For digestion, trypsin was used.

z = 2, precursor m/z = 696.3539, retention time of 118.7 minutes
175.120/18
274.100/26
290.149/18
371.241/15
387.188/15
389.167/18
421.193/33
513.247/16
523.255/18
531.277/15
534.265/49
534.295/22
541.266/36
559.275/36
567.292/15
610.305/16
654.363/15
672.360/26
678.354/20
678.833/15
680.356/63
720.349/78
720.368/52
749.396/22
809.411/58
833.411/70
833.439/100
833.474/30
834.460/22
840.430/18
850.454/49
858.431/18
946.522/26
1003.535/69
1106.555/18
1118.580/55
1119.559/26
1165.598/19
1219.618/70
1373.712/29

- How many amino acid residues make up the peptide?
  12 residues in total.

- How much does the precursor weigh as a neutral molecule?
  1390.693 Da = 2 × (m/z − 1.00728).

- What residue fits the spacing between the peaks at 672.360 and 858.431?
  The residue mass of tryptophan (W) is 186.079, which matches the gap of 186.071.

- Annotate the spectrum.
  175.120	y(1)+ +R
290.149	y(2)+ +D
421.193	y(3)+ +M
534.265	y(4)+ +L
720.349	y(5)+ +W
833.439	y(6)+ +L
946.522	y(7)+ +I
1003.535	y(8)+ +G
1118.580	y(9)+ +D
1219.618	y(10)+ +T
610.305	y(10)++
389.167	b(4)+
559.275	b(6)+ +GI
672.360	b(7)+ +L
858.431	b(8)+ +W
541.266	b(6)-H2O+
840.430	b(8)-H2O+
531.277	a(6)+
387.188	int(TDGI)

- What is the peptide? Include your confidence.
    ATTDGILWLMDR (0.99)

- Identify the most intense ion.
  At m/z 833.439 the ion is y(6)+, which denotes the last 6 residues (LWLMDR), charge 1+.

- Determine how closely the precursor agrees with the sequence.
  Theoretical m/z 696.3530; mass error +1.3 ppm.

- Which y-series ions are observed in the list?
  y1, y2, y3, y4, y5, y6, y7, y8, y9 and y10.

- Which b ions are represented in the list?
  b4, b6, b7 and b8.